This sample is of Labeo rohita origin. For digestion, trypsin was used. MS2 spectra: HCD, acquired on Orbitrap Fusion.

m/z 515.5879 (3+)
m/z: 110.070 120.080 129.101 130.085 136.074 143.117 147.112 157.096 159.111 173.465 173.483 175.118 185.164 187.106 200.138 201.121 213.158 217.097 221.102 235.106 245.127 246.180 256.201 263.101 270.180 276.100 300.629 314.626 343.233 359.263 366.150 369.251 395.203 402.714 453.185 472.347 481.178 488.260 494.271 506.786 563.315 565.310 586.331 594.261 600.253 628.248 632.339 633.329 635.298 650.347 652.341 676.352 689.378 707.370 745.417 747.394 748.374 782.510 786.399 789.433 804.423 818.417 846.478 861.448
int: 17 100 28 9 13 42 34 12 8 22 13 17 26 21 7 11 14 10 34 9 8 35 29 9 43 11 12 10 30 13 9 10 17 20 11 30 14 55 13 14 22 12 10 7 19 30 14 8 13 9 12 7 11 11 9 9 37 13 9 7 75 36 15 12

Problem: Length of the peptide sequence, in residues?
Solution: Peptide length = 14 residues.

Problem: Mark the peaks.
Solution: 147.112 = y1 +K | 563.315 = y5 | 650.347 = y6 +S | 707.370 = y7 +G | 804.423 = y8 +P | 402.714 = y8++ | 263.101 = b2 +FD | 628.248 = b5 +NNH | 314.626 = b5++ | 129.101 = y1-H2O | 130.085 = y1-NH3 | 200.138 = y2-H2O | 201.121 = y2-NH3 | 632.339 = y6-H2O | 633.329 = y6-NH3 | 786.399 = y8-H2O | 235.106 = a2 | 600.253 = a5 | 366.150 = internal NNH | 481.178 = internal DNNH | 110.070 = immonium H | 120.080 = immonium F

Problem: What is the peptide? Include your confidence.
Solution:
#1 FDNNHIPGSPFTAK, probability 99%